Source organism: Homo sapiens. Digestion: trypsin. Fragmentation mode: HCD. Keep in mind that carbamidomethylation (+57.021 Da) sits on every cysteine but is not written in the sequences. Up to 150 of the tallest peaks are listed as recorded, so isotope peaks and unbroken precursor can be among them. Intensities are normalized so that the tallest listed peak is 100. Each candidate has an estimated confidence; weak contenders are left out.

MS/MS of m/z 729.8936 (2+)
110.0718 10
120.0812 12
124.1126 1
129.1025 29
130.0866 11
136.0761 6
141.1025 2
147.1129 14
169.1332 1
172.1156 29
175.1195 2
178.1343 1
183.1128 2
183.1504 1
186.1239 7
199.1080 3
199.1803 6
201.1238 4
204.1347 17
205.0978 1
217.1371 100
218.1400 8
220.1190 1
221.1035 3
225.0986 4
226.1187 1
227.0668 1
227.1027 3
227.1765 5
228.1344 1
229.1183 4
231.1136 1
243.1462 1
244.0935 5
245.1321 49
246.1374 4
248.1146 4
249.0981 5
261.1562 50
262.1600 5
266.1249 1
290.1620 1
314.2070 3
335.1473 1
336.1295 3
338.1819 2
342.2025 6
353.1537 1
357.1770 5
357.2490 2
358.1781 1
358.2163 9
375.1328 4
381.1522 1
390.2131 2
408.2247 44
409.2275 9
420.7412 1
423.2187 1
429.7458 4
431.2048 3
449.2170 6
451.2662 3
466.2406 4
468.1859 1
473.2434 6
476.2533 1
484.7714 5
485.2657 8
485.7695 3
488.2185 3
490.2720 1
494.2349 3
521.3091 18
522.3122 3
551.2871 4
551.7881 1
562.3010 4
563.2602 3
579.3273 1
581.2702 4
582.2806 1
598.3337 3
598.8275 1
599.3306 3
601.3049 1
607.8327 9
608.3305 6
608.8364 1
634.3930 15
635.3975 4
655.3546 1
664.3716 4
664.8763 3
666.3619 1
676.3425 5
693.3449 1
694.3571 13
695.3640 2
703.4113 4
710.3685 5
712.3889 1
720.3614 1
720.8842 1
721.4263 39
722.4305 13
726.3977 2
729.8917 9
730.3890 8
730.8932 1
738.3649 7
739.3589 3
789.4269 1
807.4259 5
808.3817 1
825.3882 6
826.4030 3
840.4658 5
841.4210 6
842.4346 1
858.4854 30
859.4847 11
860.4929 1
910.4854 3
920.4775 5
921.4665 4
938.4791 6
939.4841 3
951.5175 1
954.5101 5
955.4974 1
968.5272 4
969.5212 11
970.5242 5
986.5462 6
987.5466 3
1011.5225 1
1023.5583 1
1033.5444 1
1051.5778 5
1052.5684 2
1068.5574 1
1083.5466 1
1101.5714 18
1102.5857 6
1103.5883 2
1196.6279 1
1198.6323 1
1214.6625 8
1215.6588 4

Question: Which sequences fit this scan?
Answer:
* MLLN(deam)QHSLLFGGK, probability 0.99

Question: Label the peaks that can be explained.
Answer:
a2: 217.1371
y3: 261.1562
b2: 245.1321
y4: 408.2247
y7: 721.4263
y8: 858.4854
y1-H2O: 129.1025
y5: 521.3091
y10: 1101.5714
y2: 204.1347
y6: 634.3930
y1: 147.1129
y7 isotope: 722.4305
F immonium: 120.0812
y9-NH3: 969.5212
y8 isotope: 859.4847
y1-NH3: 130.0866
H immonium: 110.0718
precursor++: 729.8917
b3: 358.2163
y4 isotope: 409.2275
y11++: 607.8327
y9-NH3++: 485.2657
precursor++ isotope: 730.3890
a2 isotope: 218.1400
y11: 1214.6625
y2-H2O: 186.1239
b6: 738.3649
y11++ isotope: 608.3305
y9: 986.5462
internal LLN(deam): 342.2025
b4: 473.2434
b7: 825.3882
b8: 938.4791
internal LL-CO: 199.1803
internal N(deam)Q: 244.0935
y9-H2O++: 484.7714
y9-NH3 isotope: 970.5242
internal LN(deam)Q: 357.1770
y3 isotope: 262.1600
internal LL: 227.1765
a6: 710.3685
b2 isotope: 246.1374
internal LN(deam): 229.1183
y10++: 551.2871
y8++: 429.7458
internal QHSL: 466.2406
y12++: 664.3716
internal HS: 225.0986
y11 isotope: 1215.6588
y9-H2O: 968.5272
y7-H2O: 703.4113
internal SL: 201.1238
y6 isotope: 635.3975
y9-NH3++ isotope: 485.7695
b8 isotope: 939.4841
a8: 910.4854
internal HSLL: 451.2662
y12++ isotope: 664.8763
y9 isotope: 987.5466
y5 isotope: 522.3122
internal LN(deam)QH: 494.2349
internal SLL: 314.2070
y4-H2O: 390.2131
internal SL-H2O: 183.1128
internal HSL: 338.1819
internal N(deam)QH: 381.1522
b9-H2O: 1033.5444
internal N(deam)QHS: 468.1859
precursor++ 2nd isotope: 730.8932
internal QH: 266.1249
y11-H2O++: 598.8275
y10++ isotope: 551.7881
y11++ 2nd isotope: 608.8364
b10: 1198.6323
b5: 601.3049
y3-H2O: 243.1462
y8 2nd isotope: 860.4929
internal FG: 205.0978
internal LN(deam)Q isotope: 358.1781
y8-H2O++: 420.7412
precursor-H2O++: 720.8842

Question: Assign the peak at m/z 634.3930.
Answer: The ion y6 accounts for m/z 634.3930: the last 6 residues (LLFGGK), charge 1+.

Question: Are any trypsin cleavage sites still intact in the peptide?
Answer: It has none.

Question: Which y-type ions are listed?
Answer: y1, y2, y3, y4, y5, y6, y7, y8, y9, y10, y11 and y12.